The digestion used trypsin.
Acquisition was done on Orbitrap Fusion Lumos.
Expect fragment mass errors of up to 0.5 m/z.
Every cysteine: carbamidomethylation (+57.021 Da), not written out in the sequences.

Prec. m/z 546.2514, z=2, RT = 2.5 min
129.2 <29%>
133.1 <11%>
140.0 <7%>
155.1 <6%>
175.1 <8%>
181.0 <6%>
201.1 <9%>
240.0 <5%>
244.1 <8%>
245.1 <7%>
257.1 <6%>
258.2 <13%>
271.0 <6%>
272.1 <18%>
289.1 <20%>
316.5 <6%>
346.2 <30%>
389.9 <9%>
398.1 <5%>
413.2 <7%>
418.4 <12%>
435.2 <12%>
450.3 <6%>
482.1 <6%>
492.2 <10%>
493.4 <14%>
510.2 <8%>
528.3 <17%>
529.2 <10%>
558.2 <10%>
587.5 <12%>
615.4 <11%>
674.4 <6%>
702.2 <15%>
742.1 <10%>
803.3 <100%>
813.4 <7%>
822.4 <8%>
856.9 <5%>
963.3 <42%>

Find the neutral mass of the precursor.
Subtract 1.00728 from the m/z and multiply the result by 2: 1090.488 Da.

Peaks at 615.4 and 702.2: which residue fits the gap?
Observed difference: 86.8. Matching residue: serine (S). Residue mass: 87.0.

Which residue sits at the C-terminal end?
Arginine (R)

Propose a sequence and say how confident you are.
KCTSGGYYR, probability 0.99

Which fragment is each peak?
175.1 = y1, 271.0 = b2-H2O, 272.1 = b2-NH3, 289.1 = b2, 482.1 = y8++, 558.2 = y4, 615.4 = y5, 702.2 = y6, 803.3 = y7, 963.3 = y8

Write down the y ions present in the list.
y1, y4, y5, y6, y7 and y8.